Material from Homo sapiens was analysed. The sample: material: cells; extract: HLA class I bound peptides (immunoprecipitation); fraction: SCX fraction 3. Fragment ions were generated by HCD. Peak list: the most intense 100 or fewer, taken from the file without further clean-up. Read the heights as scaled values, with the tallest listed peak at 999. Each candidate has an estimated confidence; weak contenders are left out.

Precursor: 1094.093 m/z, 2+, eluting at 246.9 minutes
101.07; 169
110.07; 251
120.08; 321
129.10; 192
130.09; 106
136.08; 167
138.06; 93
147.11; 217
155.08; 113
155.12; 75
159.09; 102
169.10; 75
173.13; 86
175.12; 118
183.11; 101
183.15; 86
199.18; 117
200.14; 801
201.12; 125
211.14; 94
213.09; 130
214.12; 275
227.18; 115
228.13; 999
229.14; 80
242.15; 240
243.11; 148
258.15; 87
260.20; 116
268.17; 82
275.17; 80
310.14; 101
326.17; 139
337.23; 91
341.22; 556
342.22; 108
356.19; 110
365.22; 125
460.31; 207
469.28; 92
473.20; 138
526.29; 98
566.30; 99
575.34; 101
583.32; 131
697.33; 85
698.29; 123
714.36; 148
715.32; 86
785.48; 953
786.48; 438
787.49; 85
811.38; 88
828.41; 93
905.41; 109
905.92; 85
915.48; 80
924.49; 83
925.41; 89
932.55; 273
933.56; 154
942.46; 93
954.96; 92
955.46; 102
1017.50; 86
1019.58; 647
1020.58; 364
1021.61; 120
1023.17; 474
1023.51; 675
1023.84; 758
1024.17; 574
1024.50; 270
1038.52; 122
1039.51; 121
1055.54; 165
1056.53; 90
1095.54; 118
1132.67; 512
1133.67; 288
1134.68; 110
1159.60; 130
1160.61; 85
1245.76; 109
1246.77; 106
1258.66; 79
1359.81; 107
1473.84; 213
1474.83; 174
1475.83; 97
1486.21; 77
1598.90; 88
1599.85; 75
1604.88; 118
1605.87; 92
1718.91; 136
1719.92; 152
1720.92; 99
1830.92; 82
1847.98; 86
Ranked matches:
- NLIQNMNNIISFPLDSLLK	confident
Monoisotopic mass: 2186.1769 Da; Protein match: Arf-GAP with SH3 domain, ANK repeat and PH domain-containing protein 2 (ASAP2, O43150); Organism: Homo sapiens; Measured neutral mass: 2186.171 Da; Residues whose order the peaks leave open: N1-L2, P13-L14, S16-L17
Identified fragments: 147.11 = y1, 260.20 = y2, 460.31 = y4, 575.34 = y5, 785.48 = y7, 932.55 = y8, 1019.58 = y9, 1132.67 = y10, 1245.76 = y11, 1359.81 = y12, 1473.84 = y13, 1604.88 = y14, 1718.91 = y15, 228.13 = b2, 341.22 = b3, 469.28 = b4, 583.32 = b5, 714.36 = b6, 828.41 = b7, 942.46 = b8, 1055.54 = b9, 129.10 = y1-H2O, 130.09 = y1-NH3, 915.48 = y16-NH3 2+, 566.30 = b5-NH3, 697.33 = b6-NH3, 811.38 = b7-NH3, 925.41 = b8-NH3, 1038.52 = b9-NH3, 200.14 = a2, 173.13 = IS-CO internal, 183.11 = IS-H2O internal, 183.15 = PL-CO internal, 199.18 = LI-CO internal, 201.12 = IS internal, 211.14 = PL internal, 227.18 = LI internal, 242.15 = IQ internal, 243.11 = QN internal, 326.17 = PLD internal, 526.29 = PLDSL internal, 101.07 = immonium Q, 120.08 = immonium F, 229.14 = b2 isotope, 342.22 = b3 isotope, 786.48 = y7 isotope, 787.49 = y7 2nd isotope, 1020.58 = y9 isotope, 1039.51 = b9-NH3 isotope, 1133.67 = y10 isotope, 1134.68 = y10 2nd isotope, 1246.77 = y11 isotope, 1474.83 = y13 isotope, 1475.83 = y13 2nd isotope, 1605.87 = y14 isotope, 1719.92 = y15 isotope, 1720.92 = y15 2nd isotope